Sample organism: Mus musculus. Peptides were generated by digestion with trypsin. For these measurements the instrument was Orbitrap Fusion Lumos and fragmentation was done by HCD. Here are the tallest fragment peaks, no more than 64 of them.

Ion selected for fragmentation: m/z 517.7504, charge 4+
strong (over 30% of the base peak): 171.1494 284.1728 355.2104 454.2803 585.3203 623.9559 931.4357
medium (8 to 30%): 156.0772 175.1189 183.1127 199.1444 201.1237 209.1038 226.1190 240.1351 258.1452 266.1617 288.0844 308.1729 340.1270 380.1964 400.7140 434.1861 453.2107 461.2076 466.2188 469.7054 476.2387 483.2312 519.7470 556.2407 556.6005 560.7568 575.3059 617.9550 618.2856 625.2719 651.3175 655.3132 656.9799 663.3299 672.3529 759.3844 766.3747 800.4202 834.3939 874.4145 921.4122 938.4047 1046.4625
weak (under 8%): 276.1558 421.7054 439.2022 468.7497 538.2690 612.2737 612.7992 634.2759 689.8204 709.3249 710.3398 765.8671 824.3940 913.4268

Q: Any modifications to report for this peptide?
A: Yes, it has deamidation on N10.

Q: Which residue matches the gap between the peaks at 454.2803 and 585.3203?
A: Between the peaks lies a gap of 131.0400, matching methionine (M), for which the residue mass is 131.0405.

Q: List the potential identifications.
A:
1) VVSDHLKENN(deam)GDSSMVAHK | 98%

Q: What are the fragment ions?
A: 284.1728 is y2+; 355.2104 is y3+; 454.2803 is y4+; 585.3203 is y5+; 672.3529 is y6+; 759.3844 is y7+; 380.1964 is y7++; 874.4145 is y8+; 931.4357 is y9+; 466.2188 is y9++; 1046.4625 is y10+; 709.3249 is y13++; 765.8671 is y14++; 834.3939 is y15++; 556.6005 is y15+++; 623.9559 is y17+++; 656.9799 is y18+++; 199.1444 is b2+; 538.2690 is b5+; 655.3132 is b12++; 266.1617 is y2-H2O+; 913.4268 is y9-H2O+; 689.8204 is b13-H2O++; 171.1494 is a2+; 209.1038 is internal AH; 240.1351 is internal KE-H2O; 258.1452 is internal KE; 288.0844 is internal N(deam)GD; 308.1729 is internal VAH; 340.1270 is internal SDH; 453.2107 is internal SDHL; 766.3747 is y14++ iso1

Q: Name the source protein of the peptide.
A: Protein phosphatase 1E (Ppm1e, Q80TL0), residues 446 to 464.

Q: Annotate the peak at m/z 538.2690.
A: Ion b5+ is the peak at m/z 538.2690: the first 5 residues (VVSDH), charge 1+.